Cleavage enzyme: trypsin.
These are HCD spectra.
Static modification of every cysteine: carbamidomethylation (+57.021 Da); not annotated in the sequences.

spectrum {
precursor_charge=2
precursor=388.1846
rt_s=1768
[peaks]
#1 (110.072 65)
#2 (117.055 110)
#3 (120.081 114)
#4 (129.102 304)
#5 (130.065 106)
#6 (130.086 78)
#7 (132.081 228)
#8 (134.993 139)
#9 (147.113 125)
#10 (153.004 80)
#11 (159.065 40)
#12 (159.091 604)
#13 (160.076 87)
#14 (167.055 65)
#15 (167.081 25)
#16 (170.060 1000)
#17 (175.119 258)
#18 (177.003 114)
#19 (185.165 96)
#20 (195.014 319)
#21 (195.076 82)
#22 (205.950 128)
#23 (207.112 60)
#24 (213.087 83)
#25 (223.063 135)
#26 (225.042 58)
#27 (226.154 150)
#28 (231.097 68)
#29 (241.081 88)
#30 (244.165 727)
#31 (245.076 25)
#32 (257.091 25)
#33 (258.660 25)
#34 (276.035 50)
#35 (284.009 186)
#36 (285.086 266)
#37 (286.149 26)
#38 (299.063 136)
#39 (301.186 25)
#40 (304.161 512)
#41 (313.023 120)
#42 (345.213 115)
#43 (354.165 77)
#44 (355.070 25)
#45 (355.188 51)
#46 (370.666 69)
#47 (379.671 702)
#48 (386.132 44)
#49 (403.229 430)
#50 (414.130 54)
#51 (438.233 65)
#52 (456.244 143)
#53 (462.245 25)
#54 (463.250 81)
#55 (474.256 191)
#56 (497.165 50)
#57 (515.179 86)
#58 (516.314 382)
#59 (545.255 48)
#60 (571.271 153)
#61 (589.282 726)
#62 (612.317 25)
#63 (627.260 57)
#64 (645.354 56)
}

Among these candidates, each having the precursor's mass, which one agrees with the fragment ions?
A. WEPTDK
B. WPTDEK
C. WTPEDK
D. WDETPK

D, i.e. WDETPK.

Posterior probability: 99%
Peaks accounted for:
y1+	147.113
y2+	244.165
y3+	345.213
y4+	474.256
y5+	589.282
y1-H2O+	129.102
y1-NH3+	130.086
y2-H2O+	226.154
y4-H2O+	456.244
y5-H2O+	571.271
prec-NH3++	379.671
immonium W	159.091